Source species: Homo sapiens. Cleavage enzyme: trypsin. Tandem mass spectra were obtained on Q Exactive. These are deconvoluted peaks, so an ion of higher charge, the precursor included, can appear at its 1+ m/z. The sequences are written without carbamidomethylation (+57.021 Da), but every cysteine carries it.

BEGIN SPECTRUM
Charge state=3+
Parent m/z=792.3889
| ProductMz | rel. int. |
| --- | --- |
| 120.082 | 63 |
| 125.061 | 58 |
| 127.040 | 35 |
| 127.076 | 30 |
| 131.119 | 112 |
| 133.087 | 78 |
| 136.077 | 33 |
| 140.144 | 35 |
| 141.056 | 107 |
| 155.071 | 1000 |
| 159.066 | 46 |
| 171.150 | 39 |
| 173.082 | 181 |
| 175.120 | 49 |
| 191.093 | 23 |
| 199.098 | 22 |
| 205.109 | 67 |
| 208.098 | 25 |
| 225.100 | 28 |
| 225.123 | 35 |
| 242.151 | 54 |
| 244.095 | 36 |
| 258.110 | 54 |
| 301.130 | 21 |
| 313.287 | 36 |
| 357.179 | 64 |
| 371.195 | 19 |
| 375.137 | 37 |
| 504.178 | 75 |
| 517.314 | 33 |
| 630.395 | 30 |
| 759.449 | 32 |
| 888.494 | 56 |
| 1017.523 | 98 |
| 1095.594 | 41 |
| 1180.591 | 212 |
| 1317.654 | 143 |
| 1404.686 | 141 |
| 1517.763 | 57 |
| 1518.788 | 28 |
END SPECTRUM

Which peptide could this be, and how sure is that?
LQDMQEIISHYEEELTQLR
Chance of being right: 99%

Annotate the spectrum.
175.12 -> y1 | 517.31 -> y4 | 630.40 -> y5 | 759.45 -> y6 | 888.49 -> y7 | 1017.52 -> y8 | 1180.59 -> y9 | 1317.65 -> y10 | 1404.69 -> y11 | 1517.76 -> y12 | 242.15 -> b2 | 357.18 -> b3 | 225.12 -> b2-NH3 | 371.20 -> QEI internal | 375.14 -> QDM internal | 504.18 -> DMQE internal | 136.08 -> Y immonium